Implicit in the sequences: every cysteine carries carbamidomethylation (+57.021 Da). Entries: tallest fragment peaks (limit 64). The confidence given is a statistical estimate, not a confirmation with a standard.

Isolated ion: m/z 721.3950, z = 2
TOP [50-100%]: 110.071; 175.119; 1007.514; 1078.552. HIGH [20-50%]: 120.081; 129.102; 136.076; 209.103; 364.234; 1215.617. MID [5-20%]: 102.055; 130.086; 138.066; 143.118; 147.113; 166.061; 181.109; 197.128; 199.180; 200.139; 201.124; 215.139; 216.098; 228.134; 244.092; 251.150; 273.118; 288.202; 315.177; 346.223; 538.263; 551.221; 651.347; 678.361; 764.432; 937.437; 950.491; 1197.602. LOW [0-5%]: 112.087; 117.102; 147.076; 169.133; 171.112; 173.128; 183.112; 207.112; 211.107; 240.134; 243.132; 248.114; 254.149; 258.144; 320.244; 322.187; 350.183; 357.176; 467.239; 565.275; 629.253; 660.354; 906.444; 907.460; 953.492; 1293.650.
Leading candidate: ILHAGGEIITFDR
Confidence: 99%
Other contenders: nothing close
Molecular formula: C65H104N18O19; Mass error: +2.0 ppm; Intensity explained: 72%; Bond coverage: 8 of 12; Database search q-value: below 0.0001
Ion assignments: 110.071 Imm-H; 1078.552 y10; 1007.514 y9; 175.119 y1; 1215.617 y11; 120.081 Imm-F; 364.234 b3; 209.103 int HA; 181.109 int HA-CO; 199.180 a2; 251.150 int LH; 764.432 y6; 215.139 int IT; 950.491 y8; 346.223 b3-H2O; 102.055 Imm-E; 678.361 b7; 197.128 int IT-H2O; 1197.602 y11-H2O; 538.263 y4; 273.118 y2-NH3; 651.347 y5; 244.092 int GGE; 112.087 Imm-R-NH3; 660.354 b7-H2O; 243.132 int EI; 322.187 int LHA; 467.239 y8-NH3++; 357.176 int GGEI

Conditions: In terms of species, the sample is from Schistosoma mansoni. Experimental condition: material: male posterior third (back end); time: adult, 45 days after mouse infection; sex: male. The sample was digested using trypsin.